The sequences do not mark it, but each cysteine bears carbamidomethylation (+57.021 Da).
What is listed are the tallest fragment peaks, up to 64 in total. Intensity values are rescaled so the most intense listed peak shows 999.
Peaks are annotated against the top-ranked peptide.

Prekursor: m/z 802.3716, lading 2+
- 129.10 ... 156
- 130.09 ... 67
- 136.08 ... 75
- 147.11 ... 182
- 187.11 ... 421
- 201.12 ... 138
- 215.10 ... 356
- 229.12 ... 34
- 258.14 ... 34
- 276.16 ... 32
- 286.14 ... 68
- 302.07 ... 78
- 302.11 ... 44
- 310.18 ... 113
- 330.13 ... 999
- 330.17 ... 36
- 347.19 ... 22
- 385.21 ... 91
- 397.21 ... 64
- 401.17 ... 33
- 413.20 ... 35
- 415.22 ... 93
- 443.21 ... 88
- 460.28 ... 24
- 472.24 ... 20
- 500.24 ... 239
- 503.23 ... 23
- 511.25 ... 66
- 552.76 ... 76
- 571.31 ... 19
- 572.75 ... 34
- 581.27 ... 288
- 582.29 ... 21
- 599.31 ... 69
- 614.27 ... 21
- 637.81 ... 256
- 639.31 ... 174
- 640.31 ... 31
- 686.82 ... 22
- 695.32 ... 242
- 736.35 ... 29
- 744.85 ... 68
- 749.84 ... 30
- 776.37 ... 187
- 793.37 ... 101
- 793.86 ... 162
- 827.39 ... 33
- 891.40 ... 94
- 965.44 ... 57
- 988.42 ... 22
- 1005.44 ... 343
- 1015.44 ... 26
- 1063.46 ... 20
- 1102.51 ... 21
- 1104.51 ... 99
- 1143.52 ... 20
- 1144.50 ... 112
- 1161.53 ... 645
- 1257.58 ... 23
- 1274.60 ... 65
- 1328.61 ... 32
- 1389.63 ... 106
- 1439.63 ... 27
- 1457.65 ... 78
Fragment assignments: y1-H2O at 129.10, y1-NH3 at 130.09, imm. Y at 136.08, y1 at 147.11, a2 at 187.11, int DI-CO at 201.12, b2 at 215.10, int DI at 229.12, int DIG at 286.14, y2 at 310.18, b3 at 330.13, y3 at 397.21, a4 at 415.22, b4 at 443.21, a5 at 472.24, b5 at 500.24, y9(2+) at 503.23, y4 at 511.25, y10(2+) at 552.76, a6 at 571.31, y11-NH3(2+) at 572.75, y11(2+) at 581.27, y5 at 582.29, b6 at 599.31, y12(2+) at 637.81, y6 at 639.31, y13(2+) at 695.32, y14(2+) at 744.85, y7 at 776.37, precursor-H2O(2+) at 793.37, precursor-NH3(2+) at 793.86, y8 at 891.40, b9 at 965.44, y9-NH3 at 988.42, y9 at 1005.44, y10 at 1104.51, y11-H2O at 1143.52, y11-NH3 at 1144.50, y11 at 1161.53, y12-NH3 at 1257.58, y12 at 1274.60, y13 at 1389.63, b14-H2O at 1439.63
Suggested sequence: DVDIGVNDHGANSYK
P(correct): 99%
Bond coverage: 14 of 14
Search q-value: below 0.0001
Precursor neutral mass: 1602.729 Da

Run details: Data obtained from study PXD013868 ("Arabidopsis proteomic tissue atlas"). organism=Arabidopsis thaliana. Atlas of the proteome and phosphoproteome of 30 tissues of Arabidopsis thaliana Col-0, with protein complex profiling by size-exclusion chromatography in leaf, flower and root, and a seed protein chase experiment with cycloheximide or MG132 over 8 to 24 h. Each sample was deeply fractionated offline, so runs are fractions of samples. The digesting enzyme was trypsin. The mass spectrometer used was Q Exactive HF, with HCD as the fragmentation method.